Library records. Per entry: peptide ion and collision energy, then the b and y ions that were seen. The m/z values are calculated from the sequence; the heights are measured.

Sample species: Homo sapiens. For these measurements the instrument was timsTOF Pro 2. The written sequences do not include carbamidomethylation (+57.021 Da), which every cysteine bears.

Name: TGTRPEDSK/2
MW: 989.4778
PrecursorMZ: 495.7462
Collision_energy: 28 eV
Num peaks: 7
234.145 82 y2
349.172 56 y3
416.225 18 b4
575.267 45 y5
642.321 100 b6
757.348 91 b7
889.437 24 y8

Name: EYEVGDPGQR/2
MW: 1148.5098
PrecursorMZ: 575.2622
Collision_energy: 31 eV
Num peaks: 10
293.113 10 b2
303.178 14 y2
360.199 17 y3
422.156 32 b3
457.252 100 y4
572.279 20 y5
629.300 66 y6
728.369 26 y7
857.411 25 y8
1020.474 8 y9

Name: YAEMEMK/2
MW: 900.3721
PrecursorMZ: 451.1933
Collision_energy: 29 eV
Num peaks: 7
235.108 32 b2
278.153 35 y2
364.150 19 b3
407.196 10 y3
538.236 40 y4
667.279 100 y5
738.316 53 y6